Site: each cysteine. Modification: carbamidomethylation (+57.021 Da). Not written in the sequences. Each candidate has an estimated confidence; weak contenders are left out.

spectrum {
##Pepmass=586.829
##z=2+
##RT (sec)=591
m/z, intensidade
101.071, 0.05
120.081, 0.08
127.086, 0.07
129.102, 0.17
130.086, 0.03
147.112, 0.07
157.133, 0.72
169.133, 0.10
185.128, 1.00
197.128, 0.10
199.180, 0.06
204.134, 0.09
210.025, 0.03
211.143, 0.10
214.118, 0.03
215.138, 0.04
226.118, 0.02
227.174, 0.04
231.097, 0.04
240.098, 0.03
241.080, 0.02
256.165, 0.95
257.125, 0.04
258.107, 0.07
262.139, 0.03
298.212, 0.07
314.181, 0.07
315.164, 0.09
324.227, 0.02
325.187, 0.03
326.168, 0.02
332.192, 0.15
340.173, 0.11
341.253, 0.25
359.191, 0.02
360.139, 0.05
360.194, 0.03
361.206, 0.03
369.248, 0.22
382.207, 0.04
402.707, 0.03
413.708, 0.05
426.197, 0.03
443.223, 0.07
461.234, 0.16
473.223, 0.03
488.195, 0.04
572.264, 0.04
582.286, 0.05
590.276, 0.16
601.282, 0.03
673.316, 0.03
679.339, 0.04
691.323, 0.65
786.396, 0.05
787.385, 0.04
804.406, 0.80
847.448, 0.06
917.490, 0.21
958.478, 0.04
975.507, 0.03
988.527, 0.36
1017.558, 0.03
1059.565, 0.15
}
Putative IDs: {"IAAIITEEQGK": 0.99}
Modifications: none
Formula: C51H89N13O18
Calculated monoisotopic mass: 1171.6449 Da
Share of listed intensity explained: 86%
Backbone bonds with an ion: 10 of 10
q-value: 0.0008
Protein match: Probable methylmalonate-semialdehyde/malonate-semialdehyde dehydrogenase [acylating], mitochondrial (mmsdh, Q54I10)
Species: Dictyostelium discoideum
Order not fixed by the main ion series: none
Explained peaks: 101.071 immonium Q; 129.102 y1-H2O; 130.086 y1-NH3; 147.112 y1; 157.133 a2; 185.128 b2; 197.128 internal IT-H2O; 199.180 internal II-CO; 204.134 y2; 215.138 internal IT; 227.174 internal II; 231.097 internal TE; 240.098 internal EQ-H2O; 256.165 b3; 258.107 internal EQ; 298.212 internal AII; 314.181 y3-H2O; 315.164 y3-NH3; 332.192 y3; 341.253 a4; 360.139 internal TEE; 369.248 b4; 402.707 y7^2+; 443.223 y4-H2O; 461.234 y4; 473.223 internal ITEE; 488.195 internal TEEQ; 572.264 y5-H2O; 590.276 y5; 673.316 y6-H2O; 691.323 y6; 786.396 y7-H2O; 787.385 y7-NH3; 804.406 y7; 917.490 y8; 988.527 y9; 1059.565 y10

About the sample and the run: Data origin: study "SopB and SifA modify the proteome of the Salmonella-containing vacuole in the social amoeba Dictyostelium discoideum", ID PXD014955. Species listed for the study: Dictyostelium discoideum and Salmonella enterica subsp. enterica serovar Typhimurium str. 14028S. Vacuole-enriched fractions run on NuPAGE 4-12% gel, each lane cut into 10 slices, reduced, alkylated, in-gel trypsin digestion, C18 desalting; nano-LC (EASY-nLC 1000, 15 cm C18, 30 min gradient) on Q Exactive Plus, DDA top-10 HCD. Recorded for this sample: fraction: gel slice 5. The proteins underwent trypsin digestion. Ions fragmented via HCD.